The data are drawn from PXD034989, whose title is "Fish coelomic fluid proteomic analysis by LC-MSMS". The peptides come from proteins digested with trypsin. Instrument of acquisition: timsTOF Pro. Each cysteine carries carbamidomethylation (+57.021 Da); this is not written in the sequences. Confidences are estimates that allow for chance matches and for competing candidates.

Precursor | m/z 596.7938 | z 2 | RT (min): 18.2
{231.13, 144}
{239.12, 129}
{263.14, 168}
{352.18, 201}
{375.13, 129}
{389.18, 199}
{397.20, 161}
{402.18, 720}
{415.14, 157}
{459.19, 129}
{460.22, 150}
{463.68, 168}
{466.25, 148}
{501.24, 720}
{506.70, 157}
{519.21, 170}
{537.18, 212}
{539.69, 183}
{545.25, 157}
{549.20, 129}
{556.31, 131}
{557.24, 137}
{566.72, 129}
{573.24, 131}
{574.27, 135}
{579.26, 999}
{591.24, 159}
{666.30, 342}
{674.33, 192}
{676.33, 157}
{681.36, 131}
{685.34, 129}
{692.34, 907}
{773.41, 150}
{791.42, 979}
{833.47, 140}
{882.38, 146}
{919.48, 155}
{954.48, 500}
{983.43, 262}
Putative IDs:
  THYVISEDTK (prob. 0.90)
Chemical formula: C52H81N13O19
Precursor mass error: -3.5 ppm
Matched intensity: 53%
Protein: Vitellogenin (LOC100136426, A0A1S3P927)
Precursor neutral mass: 1191.573 Da
Order not shown by the fragments: T1-H2, S6-K10
Peak labels:
{231.13, 144} = y2-NH3
{239.12, 129} = b2
{263.14, 168} = YV internal
{352.18, 201} = ?
{375.13, 129} = ?
{389.18, 199} = ?
{397.20, 161} = ?
{402.18, 720} = b3
{415.14, 157} = ?
{459.19, 129} = ?
{460.22, 150} = ?
{463.68, 168} = ?
{466.25, 148} = ?
{501.24, 720} = b4
{506.70, 157} = ?
{519.21, 170} = ?
{537.18, 212} = ?
{539.69, 183} = ?
{545.25, 157} = ?
{549.20, 129} = ?
{556.31, 131} = ?
{557.24, 137} = ?
{566.72, 129} = ?
{573.24, 131} = ?
{574.27, 135} = ?
{579.26, 999} = y5
{591.24, 159} = ?
{666.30, 342} = ?
{674.33, 192} = y6-H2O
{676.33, 157} = ?
{681.36, 131} = ?
{685.34, 129} = ?
{692.34, 907} = y6
{773.41, 150} = ?
{791.42, 979} = y7
{833.47, 140} = ?
{882.38, 146} = ?
{919.48, 155} = ?
{954.48, 500} = y8
{983.43, 262} = ?